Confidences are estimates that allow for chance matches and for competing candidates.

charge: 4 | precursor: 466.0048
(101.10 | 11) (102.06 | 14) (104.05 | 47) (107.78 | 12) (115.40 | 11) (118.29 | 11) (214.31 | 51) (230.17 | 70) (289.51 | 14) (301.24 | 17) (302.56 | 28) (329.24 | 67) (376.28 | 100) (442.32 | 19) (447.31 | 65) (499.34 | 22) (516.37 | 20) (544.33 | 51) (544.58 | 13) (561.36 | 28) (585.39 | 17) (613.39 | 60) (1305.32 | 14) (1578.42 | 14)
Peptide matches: {"[+229.1629]-VLGNPSNEEMNAK[+229.1629]": "near certain"}
Molecular formula: C73[13C]8H135N19[15N]2O26S
Calculated mass: 1859.9817 Da
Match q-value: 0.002
Protein: Myosin light chain 1/3, skeletal muscle isoform (Myl1, P05977)
Observed mass: 1859.990 Da
Annotation:
- y1, 376.28
- y2, 447.31
- y3, 561.36
- b1, 329.24
- b2, 442.32
- b3, 499.34
- b4, 613.39
- y3-NH3, 544.33
- a1, 301.24
- a4, 585.39
- immonium E, 102.06
- immonium M, 104.05
- whole tag, 230.17

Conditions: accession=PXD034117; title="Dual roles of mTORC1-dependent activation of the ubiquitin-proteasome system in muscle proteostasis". The biological material was derived from Mus musculus. Recorded for this sample: material: skeletal muscle. The digestion used trypsin. Spectra were acquired on Q Exactive HF.